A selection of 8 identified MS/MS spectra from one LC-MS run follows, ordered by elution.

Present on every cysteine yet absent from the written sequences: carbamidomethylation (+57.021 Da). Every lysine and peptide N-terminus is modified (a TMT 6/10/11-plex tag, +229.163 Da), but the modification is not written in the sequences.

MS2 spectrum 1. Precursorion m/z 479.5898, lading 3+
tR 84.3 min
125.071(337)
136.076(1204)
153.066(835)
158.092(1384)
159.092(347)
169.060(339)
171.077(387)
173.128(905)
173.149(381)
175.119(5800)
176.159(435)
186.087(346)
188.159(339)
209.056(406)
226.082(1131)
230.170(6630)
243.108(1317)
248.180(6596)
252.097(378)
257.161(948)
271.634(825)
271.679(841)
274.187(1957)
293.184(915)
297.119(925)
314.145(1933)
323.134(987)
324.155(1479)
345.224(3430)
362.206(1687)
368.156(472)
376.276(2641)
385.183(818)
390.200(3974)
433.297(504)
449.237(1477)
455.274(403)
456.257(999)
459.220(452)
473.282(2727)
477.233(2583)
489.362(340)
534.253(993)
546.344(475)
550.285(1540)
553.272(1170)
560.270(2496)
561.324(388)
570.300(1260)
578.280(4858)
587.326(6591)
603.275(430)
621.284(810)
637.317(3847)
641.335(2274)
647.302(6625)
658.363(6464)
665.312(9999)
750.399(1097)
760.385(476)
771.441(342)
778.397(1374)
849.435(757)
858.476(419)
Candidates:
#1 CSTSIANQAVR with an M+1 precursor: high, 99%
Mods: only the fixed ones | Calculated mass: 1434.7452 Da | Order not shown by the fragments: none
Peak assignments:
- 665.312: b4
- 230.170: whole tag
- 647.302: b4-H2O
- 587.326: y5
- 658.363: y6
- 175.119: y1
- 578.280: b3
- 390.200: b1
- 637.317: a4
- 345.224: y3
- 473.282: y4
- 477.233: b2
- 560.270: b3-H2O
- 641.335: y6-NH3
- 274.187: y2
- 314.145: internal-ANQ
- 362.206: a1
- 550.285: a3
- 449.237: a2
- 158.092: y1-NH3
- 778.397: b5
- 243.108: internal-NQ
- 570.300: y5-NH3
- 750.399: a5
- 456.257: y4-NH3
- 257.161: y2-NH3
- 385.183: internal-ANQA
- 849.435: b6
- 760.385: b5-H2O
- 459.220: b2-H2O
- 858.476: y8
- 455.274: y4-H2O
- 186.087: internal-AN
- 771.441: y7

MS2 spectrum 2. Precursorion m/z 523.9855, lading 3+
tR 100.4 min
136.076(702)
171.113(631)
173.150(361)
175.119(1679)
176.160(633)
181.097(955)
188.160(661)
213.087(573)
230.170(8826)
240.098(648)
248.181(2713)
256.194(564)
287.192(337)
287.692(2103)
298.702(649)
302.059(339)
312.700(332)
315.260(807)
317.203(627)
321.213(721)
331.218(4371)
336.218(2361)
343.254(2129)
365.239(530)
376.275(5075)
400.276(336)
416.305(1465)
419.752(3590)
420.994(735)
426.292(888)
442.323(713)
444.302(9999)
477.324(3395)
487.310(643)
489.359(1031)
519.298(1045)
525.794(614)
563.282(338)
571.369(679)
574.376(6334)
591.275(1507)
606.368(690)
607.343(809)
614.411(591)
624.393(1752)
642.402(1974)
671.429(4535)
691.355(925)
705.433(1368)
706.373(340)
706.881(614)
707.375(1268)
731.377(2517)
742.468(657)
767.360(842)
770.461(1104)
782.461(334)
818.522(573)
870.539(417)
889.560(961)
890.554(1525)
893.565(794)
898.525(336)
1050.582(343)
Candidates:
#1 TIPTQQPPTK with an M+1 precursor: high, 99%
Mods: only the fixed ones | Calculated mass: 1567.9339 Da | Order not shown by the fragments: P3-T4
Peak assignments:
- 444.302: b2
- 230.170: whole tag
- 574.376: y3
- 376.275: y1
- 671.429: y4
- 331.218: b1
- 477.324: y2
- 336.218: y4 2+
- 287.692: y3 2+
- 642.402: b4
- 624.393: b4-H2O
- 416.305: a2
- 770.461: b5
- 426.292: b2-H2O
- 742.468: a5
- 614.411: a4
- 898.525: b6
- 782.461: y5-NH3

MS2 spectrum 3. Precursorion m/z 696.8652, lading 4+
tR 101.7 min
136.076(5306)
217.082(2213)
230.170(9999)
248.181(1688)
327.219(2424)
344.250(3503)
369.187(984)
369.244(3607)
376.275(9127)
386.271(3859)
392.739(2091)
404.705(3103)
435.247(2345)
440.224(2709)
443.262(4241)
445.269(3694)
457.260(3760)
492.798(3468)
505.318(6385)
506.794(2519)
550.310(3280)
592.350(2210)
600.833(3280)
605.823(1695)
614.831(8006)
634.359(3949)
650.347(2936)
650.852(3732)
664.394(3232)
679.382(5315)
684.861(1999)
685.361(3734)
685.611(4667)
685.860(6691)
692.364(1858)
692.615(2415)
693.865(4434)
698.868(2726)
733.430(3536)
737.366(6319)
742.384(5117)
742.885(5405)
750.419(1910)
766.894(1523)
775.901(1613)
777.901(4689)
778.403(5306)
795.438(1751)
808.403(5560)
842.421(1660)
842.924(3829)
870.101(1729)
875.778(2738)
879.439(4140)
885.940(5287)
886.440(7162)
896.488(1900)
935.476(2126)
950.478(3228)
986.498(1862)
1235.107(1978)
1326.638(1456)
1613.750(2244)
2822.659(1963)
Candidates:
#1 RPPTMTVSEASYQSERVEEK with an M+2 precursor: high, 99%
Mods: only the fixed ones | Calculated mass: 2781.4373 Da | Order not shown by the fragments: P2-T6, Y12-E15
Peak assignments:
- 230.170: whole tag
- 376.275: y1
- 614.831: b9 2+
- 886.440: y13 2+ 13C
- 685.860: b11-H2O 2+ 13C2
- 505.318: y2
- 742.885: y10 2+ 13C
- 136.076: immonium Y
- 778.403: y11 2+ 13C
- 885.940: y13 2+
- 742.384: y10 2+
- 777.901: y11 2+
- 693.865: b11 2+
- 634.359: y3
- 386.271: b1
- 842.924: y12 2+ 13C
- 457.260: b6 2+
- 685.361: b11-H2O 2+ 13C
- 650.852: b10 2+ 13C
- 445.269: y5 2+
- 733.430: y4
- 550.310: b8 2+
- 664.394: b4-NH3
- 650.347: b10 2+
- 698.868: y9 2+
- 506.794: b7 2+
- 217.082: internal-SE
- 935.476: y14 2+
- 684.861: b11-H2O 2+
- 896.488: b6-NH3
- 795.438: b5-NH3
- 605.823: b9-H2O 2+
- 842.421: y12 2+

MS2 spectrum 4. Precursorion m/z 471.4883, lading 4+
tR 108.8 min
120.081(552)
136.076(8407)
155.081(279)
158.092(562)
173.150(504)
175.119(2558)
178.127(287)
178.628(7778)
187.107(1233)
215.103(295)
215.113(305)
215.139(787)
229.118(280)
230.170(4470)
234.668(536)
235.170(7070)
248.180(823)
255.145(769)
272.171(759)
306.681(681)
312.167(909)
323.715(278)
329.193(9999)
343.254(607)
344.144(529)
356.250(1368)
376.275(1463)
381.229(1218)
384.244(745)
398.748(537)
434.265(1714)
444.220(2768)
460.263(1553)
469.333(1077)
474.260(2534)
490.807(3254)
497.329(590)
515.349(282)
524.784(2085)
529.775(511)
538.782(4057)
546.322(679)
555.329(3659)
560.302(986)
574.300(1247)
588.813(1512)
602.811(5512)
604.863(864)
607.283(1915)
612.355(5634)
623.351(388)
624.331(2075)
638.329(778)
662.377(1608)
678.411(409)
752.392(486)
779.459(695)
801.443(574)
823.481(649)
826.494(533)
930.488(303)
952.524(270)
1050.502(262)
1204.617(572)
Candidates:
#1 IFRDGEEAGAYDGPR with an M+1 precursor: high, 99%
Mods: only the fixed ones | Calculated mass: 1880.9220 Da | Order not shown by the fragments: F2-R3, G5-E6
Peak assignments:
- 329.193: y3
- 136.076: immonium Y
- 602.811: b9 2+
- 230.170: whole tag
- 538.782: b7 2+
- 444.220: y4
- 175.119: y1
- 474.260: b6 2+
- 607.283: y5
- 574.300: b8 2+
- 381.229: b4 2+
- 312.167: y3-NH3
- 638.329: b10 2+
- 255.145: y2-NH3
- 272.171: y2
- 343.254: b1
- 801.443: b5-NH3
- 1204.617: b9
- 158.092: y1-NH3
- 120.081: immonium F
- 529.775: b7-H2O 2+
- 930.488: b6-NH3
- 155.081: internal-GP
- 323.715: b3 2+

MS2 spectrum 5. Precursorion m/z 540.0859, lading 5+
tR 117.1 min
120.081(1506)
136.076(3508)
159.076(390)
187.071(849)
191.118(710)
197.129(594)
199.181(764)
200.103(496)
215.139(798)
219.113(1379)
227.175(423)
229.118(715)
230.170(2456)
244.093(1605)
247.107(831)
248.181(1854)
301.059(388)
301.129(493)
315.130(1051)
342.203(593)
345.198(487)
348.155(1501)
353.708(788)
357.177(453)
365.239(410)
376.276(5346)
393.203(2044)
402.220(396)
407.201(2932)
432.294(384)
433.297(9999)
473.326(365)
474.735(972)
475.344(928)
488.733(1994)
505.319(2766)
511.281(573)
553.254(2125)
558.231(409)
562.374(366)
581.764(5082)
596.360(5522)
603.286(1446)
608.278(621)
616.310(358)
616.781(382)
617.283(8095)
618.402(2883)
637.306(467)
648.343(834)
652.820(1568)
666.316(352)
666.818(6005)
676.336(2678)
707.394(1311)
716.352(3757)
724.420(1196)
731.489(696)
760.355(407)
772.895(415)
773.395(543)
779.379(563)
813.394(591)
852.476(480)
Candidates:
#1 DGHHHYEGAVVILDAGAQYGK with an M+1 precursor: high, 99%
Mods: only the fixed ones | Calculated mass: 2694.3920 Da | Order not shown by the fragments: L13-A15, G16-A17
Peak assignments:
- 433.297: y2
- 617.283: b9 2+
- 666.818: b10 2+
- 596.360: y3
- 376.276: y1
- 581.764: b8 2+
- 716.352: b11 2+
- 136.076: immonium Y
- 407.201: b5 2+
- 676.336: b4
- 230.170: whole tag
- 553.254: b7 2+
- 488.733: b6 2+
- 244.093: internal-DAG
- 707.394: y4-NH3
- 724.420: y4
- 315.130: internal-DAGA
- 187.071: internal-EG
- 648.343: a4
- 199.181: internal-IL-CO
- 229.118: internal-LD
- 608.278: b9-H2O 2+
- 342.203: internal-ILD
- 813.394: b5
- 511.281: a3
- 773.395: b12 2+ 13C
- 200.103: internal-AQ
- 301.129: internal-HY
- 345.198: b1
- 852.476: y6
- 357.177: internal-EGAV
- 227.175: internal-IL
- 772.895: b12 2+
- 402.220: b2
- 159.076: internal-EG-CO

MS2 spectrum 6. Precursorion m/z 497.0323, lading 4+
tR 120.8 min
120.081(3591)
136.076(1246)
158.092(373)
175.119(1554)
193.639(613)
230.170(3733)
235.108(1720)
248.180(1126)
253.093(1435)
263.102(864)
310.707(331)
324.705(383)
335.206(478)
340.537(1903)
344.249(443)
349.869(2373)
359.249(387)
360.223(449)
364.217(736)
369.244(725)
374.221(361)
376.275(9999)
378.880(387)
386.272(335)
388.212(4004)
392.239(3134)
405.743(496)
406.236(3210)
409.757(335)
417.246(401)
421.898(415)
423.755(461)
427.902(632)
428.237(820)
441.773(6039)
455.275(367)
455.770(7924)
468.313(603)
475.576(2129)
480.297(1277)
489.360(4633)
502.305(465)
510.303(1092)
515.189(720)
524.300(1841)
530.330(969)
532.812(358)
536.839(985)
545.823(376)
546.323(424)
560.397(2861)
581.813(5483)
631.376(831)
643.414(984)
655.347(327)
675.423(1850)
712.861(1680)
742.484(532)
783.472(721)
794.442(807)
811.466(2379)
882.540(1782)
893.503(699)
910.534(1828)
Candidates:
#1 RVYYVHDFDALK with an M+1 precursor: high, 99%
Mods: only the fixed ones | Calculated mass: 1983.0984 Da | Order not shown by the fragments: V2-Y3
Peak assignments:
- 376.275: y1
- 455.770: b5 2+
- 581.813: b7 2+
- 489.360: y2
- 388.212: b7 3+
- 230.170: whole tag
- 120.081: immonium F
- 406.236: b4 2+
- 560.397: y3
- 811.466: b4
- 349.869: b6 3+
- 475.576: b9 3+
- 675.423: y4
- 524.300: b6 2+
- 910.534: b5
- 882.540: a5
- 235.108: internal-DF-CO
- 712.861: b9 2+
- 253.093: internal-HD
- 136.076: immonium Y
- 263.102: internal-DF
- 631.376: b3-NH3
- 794.442: b4-NH3
- 783.472: a4
- 515.189: internal-HDFD
- 893.503: b5-NH3
- 193.639: b1 2+
- 468.313: b2-NH3
- 359.249: y1-NH3
- 324.705: b3 2+
- 386.272: b1
- 655.347: b8 2+

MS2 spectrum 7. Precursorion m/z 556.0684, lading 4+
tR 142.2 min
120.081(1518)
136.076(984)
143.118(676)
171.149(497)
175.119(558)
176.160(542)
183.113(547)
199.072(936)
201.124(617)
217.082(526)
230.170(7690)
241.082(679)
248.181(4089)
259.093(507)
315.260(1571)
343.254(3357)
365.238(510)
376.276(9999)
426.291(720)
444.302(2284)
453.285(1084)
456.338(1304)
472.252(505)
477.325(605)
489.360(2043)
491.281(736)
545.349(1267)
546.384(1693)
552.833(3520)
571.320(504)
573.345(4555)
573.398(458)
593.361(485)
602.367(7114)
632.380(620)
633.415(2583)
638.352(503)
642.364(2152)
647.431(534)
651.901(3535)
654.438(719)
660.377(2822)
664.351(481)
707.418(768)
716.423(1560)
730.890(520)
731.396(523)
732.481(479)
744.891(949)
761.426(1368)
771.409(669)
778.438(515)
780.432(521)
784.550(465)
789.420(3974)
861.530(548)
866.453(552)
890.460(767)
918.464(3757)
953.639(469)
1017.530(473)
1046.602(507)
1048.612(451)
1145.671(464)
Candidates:
#1 ITESEEVVSREVSGIK with an M+1 precursor: high, 99%
Mods: only the fixed ones | Calculated mass: 2219.2415 Da | Order not shown by the fragments: S9-R10
Peak assignments:
- 376.276: y1
- 230.170: whole tag
- 602.367: y9 2+
- 573.345: b3
- 789.420: b5
- 918.464: b6
- 651.901: y10 2+
- 552.833: y8 2+
- 343.254: b1
- 660.377: b4
- 633.415: y4
- 444.302: b2
- 642.364: b4-H2O
- 489.360: y2
- 546.384: y3
- 315.260: a1
- 716.423: y11 2+
- 761.426: a5
- 545.349: a3
- 744.891: b11 2+
- 199.072: internal-ES-H2O
- 707.418: y11-H2O 2+
- 426.291: b2-H2O
- 241.082: internal-EE-H2O
- 771.409: b5-H2O
- 632.380: a4
- 866.453: b14 2+
- 861.530: y6
- 217.082: internal-ES
- 259.093: internal-EE
- 472.252: internal-VSRE
- 593.361: y9-H2O 2+
- 732.481: y5
- 1017.530: b7

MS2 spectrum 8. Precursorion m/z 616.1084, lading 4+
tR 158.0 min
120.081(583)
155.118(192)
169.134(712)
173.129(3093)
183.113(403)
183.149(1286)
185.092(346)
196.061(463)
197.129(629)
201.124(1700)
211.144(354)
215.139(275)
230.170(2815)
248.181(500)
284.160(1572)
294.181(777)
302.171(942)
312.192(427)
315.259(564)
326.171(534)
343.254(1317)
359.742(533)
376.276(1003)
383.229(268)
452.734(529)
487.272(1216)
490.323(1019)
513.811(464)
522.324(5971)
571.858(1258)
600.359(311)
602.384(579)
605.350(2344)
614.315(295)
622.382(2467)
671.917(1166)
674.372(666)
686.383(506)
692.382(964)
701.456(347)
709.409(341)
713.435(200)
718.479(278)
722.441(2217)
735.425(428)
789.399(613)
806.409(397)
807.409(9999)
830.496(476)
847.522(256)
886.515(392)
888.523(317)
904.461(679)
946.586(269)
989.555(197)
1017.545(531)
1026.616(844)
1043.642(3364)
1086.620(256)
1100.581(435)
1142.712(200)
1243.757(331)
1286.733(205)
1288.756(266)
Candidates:
#1 LFDSDPITVTVPVEVSRK with an M+1 precursor: high, 99%
Mods: only the fixed ones | Calculated mass: 2459.4041 Da | Order not shown by the fragments: V15-R17
Peak assignments:
- 807.409: b5
- 522.324: y7 2+
- 1043.642: y7
- 173.129: internal-TV-CO
- 230.170: whole tag
- 622.382: y9 2+
- 605.350: b3
- 722.441: y11 2+
- 201.124: internal-TV
- 284.160: internal-TVT-H2O
- 343.254: b1
- 183.149: internal-PI-CO
- 571.858: y8 2+
- 671.917: y10 2+
- 490.323: b2
- 376.276: y1
- 692.382: b4
- 302.171: internal-TVT
- 1026.616: y7-NH3
- 294.181: internal-PIT-H2O
- 169.134: internal-VP-CO
- 904.461: b6
- 674.372: b4-H2O
- 197.129: internal-VP
- 789.399: b5-H2O
- 120.081: immonium F
- 602.384: y3-NH3
- 315.259: a1
- 326.171: internal-DPI
- 359.742: y4 2+
- 1017.545: b7
- 830.496: y5-NH3
- 513.811: y7-NH3 2+
- 1100.581: b8-H2O
- 312.192: internal-PIT
- 183.113: internal-TV-H2O
- 211.144: internal-PI
- 701.456: y4-NH3
- 1243.757: y9
- 718.479: y4
- 215.139: internal-IT
- 946.586: y6
- 847.522: y5
- 713.435: y11-H2O 2+
- 1142.712: y8
- 989.555: a7

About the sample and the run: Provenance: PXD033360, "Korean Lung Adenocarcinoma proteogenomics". The sample comes from Homo sapiens. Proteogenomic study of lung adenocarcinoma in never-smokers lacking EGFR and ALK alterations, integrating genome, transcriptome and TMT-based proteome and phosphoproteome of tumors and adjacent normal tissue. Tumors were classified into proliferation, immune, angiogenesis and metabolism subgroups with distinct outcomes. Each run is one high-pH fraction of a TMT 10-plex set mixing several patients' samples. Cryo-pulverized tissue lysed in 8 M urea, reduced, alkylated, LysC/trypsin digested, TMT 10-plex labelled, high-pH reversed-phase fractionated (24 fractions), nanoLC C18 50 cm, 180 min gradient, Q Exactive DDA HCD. Sample conditions: material: lung tissue; clinical group: never-smoker lung adenocarcinoma without EGFR or ALK alteration; extract: tryptic peptides, high-pH reversed-phase fraction, global proteome; fraction: 6. Proteolysis: trypsin. Run on Q Exactive, fragmented with HCD.